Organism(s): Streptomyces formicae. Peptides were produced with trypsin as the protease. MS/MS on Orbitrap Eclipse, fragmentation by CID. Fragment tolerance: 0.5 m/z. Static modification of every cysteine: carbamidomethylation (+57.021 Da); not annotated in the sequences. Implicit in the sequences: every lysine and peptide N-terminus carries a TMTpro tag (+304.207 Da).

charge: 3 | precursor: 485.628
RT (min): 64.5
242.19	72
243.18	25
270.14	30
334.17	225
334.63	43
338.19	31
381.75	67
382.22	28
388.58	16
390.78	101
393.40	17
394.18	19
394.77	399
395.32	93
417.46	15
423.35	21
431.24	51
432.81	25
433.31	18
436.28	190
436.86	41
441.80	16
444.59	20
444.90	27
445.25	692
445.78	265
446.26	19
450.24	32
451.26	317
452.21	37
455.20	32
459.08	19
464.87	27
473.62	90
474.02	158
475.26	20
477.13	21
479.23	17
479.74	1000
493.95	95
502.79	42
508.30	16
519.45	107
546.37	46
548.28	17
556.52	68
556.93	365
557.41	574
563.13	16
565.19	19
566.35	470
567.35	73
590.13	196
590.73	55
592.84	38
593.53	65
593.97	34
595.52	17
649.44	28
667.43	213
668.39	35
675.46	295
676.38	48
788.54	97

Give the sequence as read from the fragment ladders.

A precursor at m/z 485.628 with charge 3+ means a neutral mass of 1453.862 Da.

Starting from water plus a proton (19.018), the y series reads from the C-terminus:
y1 451.26: +432.24 = K(+304.21)
y2 566.35: +115.09 = D
y3 667.43: +101.08 = T
Gap between the last y ion and the whole peptide (MH+): 787.44 = an unassigned stretch

b ladder, starting at 1.007 for a proton, read from the N-terminus:
b(n) 546.37: +545.36 = a gap that fits L/I + Q, after taking off the terminal +304.21 (order open)
b(n) 675.46: +129.09 = E
b(n) 788.54: +113.08 = L/I
How far from the last b ion to MH+ minus water? 648.32 = an unassigned stretch

What the steps support is <gap 545.36>ELTDK; they leave the rest open. L = Leu or Ile.

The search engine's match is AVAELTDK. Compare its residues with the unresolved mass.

545.36 = (tmtpro)-AVA (calculated 545.350)
Calculated mass 1453.864 Da; observed 1453.862 Da.

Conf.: very high, 99%
Ion assignments:
| m/z | ion |
|---|---|
| 334.17 | y3(2+) |
| 338.19 | b4(2+) |
| 390.78 | y4(2+) |
| 394.77 | b5(2+) |
| 436.28 | b6-18(2+) |
| 445.25 | b6(2+) |
| 451.26 | y1 |
| 452.21 | y1 M+1 |
| 479.74 | precursor-18(3+) |
| 493.95 | b7-18(2+) |
| 502.79 | b7(2+) |
| 546.37 | b3 |
| 566.35 | y2 |
| 567.35 | y2 M+1 |
| 649.44 | y3-18 |
| 667.43 | y3 |
| 668.39 | y3 M+1 |
| 675.46 | b4 |
| 676.38 | b4 M+1 |
| 788.54 | b5 |